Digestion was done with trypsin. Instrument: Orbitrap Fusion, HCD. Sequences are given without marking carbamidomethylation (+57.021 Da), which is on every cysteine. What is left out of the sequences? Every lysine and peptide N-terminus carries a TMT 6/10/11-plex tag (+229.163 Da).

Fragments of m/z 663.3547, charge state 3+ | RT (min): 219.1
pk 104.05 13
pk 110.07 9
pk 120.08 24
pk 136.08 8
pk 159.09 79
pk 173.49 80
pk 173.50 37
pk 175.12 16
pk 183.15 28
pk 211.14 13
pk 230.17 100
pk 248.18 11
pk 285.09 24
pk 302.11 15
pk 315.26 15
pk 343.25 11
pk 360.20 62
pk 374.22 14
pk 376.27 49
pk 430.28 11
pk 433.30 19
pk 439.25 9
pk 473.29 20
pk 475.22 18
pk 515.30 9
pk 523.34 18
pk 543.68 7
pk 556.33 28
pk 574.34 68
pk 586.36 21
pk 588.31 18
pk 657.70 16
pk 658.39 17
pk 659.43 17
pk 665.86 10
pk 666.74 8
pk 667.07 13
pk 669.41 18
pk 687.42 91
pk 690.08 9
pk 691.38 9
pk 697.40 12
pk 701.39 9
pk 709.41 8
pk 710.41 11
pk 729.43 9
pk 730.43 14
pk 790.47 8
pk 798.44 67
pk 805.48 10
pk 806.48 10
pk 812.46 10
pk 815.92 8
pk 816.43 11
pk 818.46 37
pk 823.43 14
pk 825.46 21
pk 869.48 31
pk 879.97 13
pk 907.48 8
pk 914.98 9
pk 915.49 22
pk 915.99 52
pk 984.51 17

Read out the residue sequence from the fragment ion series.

A precursor at m/z 663.3547 with charge 3+ means a neutral mass of 1987.042 Da.

With water plus a proton (19.018) as the starting point, the y ladder from the C-terminus reads:
y1 175.12: +156.10 = R
y ion 360.20: +185.08 = a mass that would fit A + N, or G + Q
y ion 475.22: +115.02 = D
y ion 588.31: +113.09 = L/I
y ion 701.39: +113.08 = L/I
y ion 798.44: +97.05 = P
y ion 869.48: +71.04 = A
y ion 984.51: +115.03 = D
Step from the final y ion to the whole peptide (MH+): 1003.54 = residues left unassigned

Reading from the N-terminal end, the b series starts at a proton (1.007):
b2 374.22: +373.21 = a mass that would fit G + S, after taking off the terminal +229.16
b3 473.29: +99.07 = V
b4 574.34: +101.05 = T
b5 687.42: +113.08 = L/I
b6 818.46: +131.04 = M

b 818.46 plus y 984.51 differs from the neutral mass plus two protons by 186.09 = W

Result: (373.21 Da)VTLMWDAPLLD(185.08 Da)R, incomplete where a mass is shown. L = Leu or Ile.

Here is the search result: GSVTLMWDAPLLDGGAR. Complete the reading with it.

[+229.1629]-GS accounts for the 373.21 gap (calc. 373.216).
GGA accounts for the 185.08 gap (calc. 185.080).
Whole peptide: calculated 1987.040 Da, measured 1987.042.

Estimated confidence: secure
Annotated peaks: 175.12 = y1, 360.20 = y4, 475.22 = y5, 588.31 = y6, 701.39 = y7, 798.44 = y8, 869.48 = y9, 984.51 = y10, 374.22 = b2, 473.29 = b3, 574.34 = b4, 687.42 = b5, 818.46 = b6, 556.33 = b4-18, 669.41 = b5-18, 659.43 = a5, 183.15 = internal PL-28, 211.14 = internal PL, 302.11 = internal WD, 439.25 = internal PLLD, 104.05 = M immonium, 159.09 = W immonium, 230.17 = intact tag